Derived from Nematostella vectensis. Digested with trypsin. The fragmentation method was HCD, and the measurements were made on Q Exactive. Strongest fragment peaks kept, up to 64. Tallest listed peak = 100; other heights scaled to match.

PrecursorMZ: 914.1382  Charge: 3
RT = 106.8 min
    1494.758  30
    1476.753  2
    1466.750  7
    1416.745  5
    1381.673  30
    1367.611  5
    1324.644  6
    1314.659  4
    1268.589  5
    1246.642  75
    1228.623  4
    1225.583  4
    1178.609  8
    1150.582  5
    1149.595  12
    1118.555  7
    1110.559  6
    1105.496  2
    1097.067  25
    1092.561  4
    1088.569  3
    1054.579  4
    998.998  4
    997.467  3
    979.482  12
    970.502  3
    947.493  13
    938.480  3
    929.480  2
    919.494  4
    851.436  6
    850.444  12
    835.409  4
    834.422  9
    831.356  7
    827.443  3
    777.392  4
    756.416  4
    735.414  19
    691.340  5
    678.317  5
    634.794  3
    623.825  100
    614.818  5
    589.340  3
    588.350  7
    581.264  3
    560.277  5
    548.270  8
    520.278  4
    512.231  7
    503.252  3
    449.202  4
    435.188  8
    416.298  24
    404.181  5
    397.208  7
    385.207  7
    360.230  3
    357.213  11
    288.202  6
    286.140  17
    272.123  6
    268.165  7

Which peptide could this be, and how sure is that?
IGDVYPVGHTADVGIPGLEDFGDLRK
Posterior probability: 99%

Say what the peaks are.
268.165 (internal-GIP) | 272.123 (internal-GDV) | 286.140 (b3) | 357.213 (a4) | 385.207 (b4) | 397.208 (internal-PGLE) | 416.298 (y3) | 435.188 (internal-GDVY) | 512.231 (internal-PGLED) | 520.278 (a5) | 548.270 (b5) | 588.350 (y5) | 614.818 (y11-H2O 2+) | 623.825 (y11 2+) | 691.340 (b14 2+) | 735.414 (y6) | 850.444 (y7) | 851.436 (y16 2+) | 938.480 (b9) | 970.502 (y18 2+) | 979.482 (y8) | 998.998 (y19 2+) | 1092.561 (y9) | 1097.067 (y21 2+) | 1110.559 (b11) | 1149.595 (y10) | 1178.609 (y22 2+) | 1225.583 (b12) | 1228.623 (y11-H2O) | 1246.642 (y11) | 1324.644 (b13) | 1381.673 (b14) | 1416.745 (y13) | 1476.753 (b15-H2O) | 1494.758 (b15)

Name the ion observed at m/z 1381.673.
For m/z 1381.673, the assignment is b14: the first 14 residues (IGDVYPVGHTADVG), charge 1+.

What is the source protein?
Calponin-homology (CH) domain-containing protein (NEMVEDRAFT_v1g239614, A7RNL3), residues 2246 to 2271.

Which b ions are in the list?
b3, b4, b5, b9, b11, b12, b13, b14 and b15.

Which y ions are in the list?
y3, y5, y6, y7, y8, y9, y10, y11, y13, y16, y18, y19, y21 and y22.